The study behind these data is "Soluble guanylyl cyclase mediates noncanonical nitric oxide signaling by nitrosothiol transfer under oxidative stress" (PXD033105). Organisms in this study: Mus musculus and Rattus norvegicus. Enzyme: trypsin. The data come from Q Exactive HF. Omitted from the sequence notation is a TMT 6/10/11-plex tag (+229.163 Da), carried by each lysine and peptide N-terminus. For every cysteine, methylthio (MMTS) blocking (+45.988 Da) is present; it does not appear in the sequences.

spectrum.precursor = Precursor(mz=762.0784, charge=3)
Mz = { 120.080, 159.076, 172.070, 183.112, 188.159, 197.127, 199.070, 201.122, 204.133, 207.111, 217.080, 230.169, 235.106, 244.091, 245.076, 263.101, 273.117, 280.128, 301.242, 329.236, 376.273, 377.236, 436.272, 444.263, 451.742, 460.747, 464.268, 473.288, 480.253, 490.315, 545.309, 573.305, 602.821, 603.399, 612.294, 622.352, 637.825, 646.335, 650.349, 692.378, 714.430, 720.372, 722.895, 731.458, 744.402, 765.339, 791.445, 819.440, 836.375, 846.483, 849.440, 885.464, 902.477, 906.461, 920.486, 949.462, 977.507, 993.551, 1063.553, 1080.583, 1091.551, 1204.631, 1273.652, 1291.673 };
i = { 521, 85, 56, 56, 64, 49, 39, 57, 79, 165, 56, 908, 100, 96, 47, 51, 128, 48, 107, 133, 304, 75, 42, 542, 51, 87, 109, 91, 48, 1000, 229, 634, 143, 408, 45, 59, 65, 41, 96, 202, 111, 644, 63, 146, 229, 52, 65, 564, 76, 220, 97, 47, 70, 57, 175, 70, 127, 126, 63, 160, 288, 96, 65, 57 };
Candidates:
- VDEFVTGNLSFDQINK (near certain)
Molecular formula: C97[13C]8H164N22[15N]2O32
Precursor error: -0.8 ppm
Share of listed intensity explained: 83%
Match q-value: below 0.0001
Neutral mass: 2283.213 Da
Peaks accounted for: {"y_1": 376.273, "y_2": 490.315, "y_3": 603.399, "y_4": 731.458, "y_5": 846.483, "y_6": 993.551, "y_7": 1080.583, "b_1": 329.236, "b_2": 444.263, "b_3": 573.305, "b_4": 720.372, "b_5": 819.440, "b_6": 920.486, "b_7": 977.507, "b_8": 1091.551, "b_9": 1204.631, "b_10": 1291.673, "y_2-NH3": 473.288, "y_4-NH3": 714.430, "y_7-NH3": 1063.553, "b_6-H2O": 902.477, "b_10-H2O": 1273.652, "a_1": 301.242, "a_3": 545.309, "a_4": 692.378, "a_5": 791.445, "TG internal": 159.076, "GN internal": 172.070, "VT-H2O internal": 183.112, "VT internal": 201.122, "SF-CO internal": 207.111, "DE-CO internal": 217.080, "SF internal": 235.106, "DQ internal": 244.091, "DE internal": 245.076, "FD internal": 263.101, "TGN internal": 273.117, "immonium F": 120.080, "whole tag": 230.169}